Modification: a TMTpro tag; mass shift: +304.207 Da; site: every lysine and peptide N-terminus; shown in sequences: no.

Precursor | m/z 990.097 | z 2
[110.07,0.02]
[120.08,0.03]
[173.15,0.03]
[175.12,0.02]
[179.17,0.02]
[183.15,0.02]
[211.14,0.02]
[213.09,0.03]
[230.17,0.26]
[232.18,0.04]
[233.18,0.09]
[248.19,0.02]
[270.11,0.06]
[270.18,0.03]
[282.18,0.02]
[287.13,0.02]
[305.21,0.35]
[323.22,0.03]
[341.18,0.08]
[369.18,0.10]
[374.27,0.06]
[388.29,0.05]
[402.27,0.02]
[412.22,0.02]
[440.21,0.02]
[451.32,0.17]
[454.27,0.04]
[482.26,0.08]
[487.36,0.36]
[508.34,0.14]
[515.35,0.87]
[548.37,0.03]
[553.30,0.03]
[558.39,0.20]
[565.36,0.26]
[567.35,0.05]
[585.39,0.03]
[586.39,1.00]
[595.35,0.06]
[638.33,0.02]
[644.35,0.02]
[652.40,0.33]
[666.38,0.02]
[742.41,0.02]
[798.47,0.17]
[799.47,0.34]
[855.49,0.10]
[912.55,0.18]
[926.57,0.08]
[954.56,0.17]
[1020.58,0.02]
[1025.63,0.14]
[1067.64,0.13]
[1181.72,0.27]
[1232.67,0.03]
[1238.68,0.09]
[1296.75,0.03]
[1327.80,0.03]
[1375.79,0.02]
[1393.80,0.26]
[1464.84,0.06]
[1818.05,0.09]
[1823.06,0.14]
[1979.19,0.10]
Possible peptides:
1. PLAPDGVLLFSGGK | confident
Backbone bonds with an ion: 13 of 13; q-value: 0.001; Protein: Basement membrane-specific heparan sulfate proteoglycan core protein (HSPG2, P98160); Species: Homo sapiens; Residues the ladder does not order: none
Peak identities: y1 451.32 | y2 508.34 | y3 565.36 | y4 652.40 | y5 799.47 | y6 912.55 | y7 1025.63 | y9 1181.72 | y10 1296.75 | y11 1393.80 | y12 1464.84 | b1 402.27 | b2 515.35 | b3 586.39 | b5 798.47 | b6 855.49 | b7 954.56 | b8 1067.64 | b10 1327.80 | y11-H2O 1375.79 | a1 374.27 | a2 487.36 | a3 558.39 | a7 926.57 | precursor 1979.19 | internal PD 213.09 | internal PDG 270.11 | internal GVL 270.18 | internal LAP 282.18 | internal PDGV 369.18 | internal PDGVL 482.26 | internal PDGVLL 595.35 | immonium F 120.08 | intact tag 305.21

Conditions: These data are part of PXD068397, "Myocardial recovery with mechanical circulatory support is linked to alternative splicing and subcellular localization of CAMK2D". The sample was obtained from Homo sapiens. Peptides were produced with trypsin as the protease. The spectra were recorded on Q Exactive HF-X. Multiply charged fragments may be listed at their singly charged m/z, since the data were charge-deconvoluted.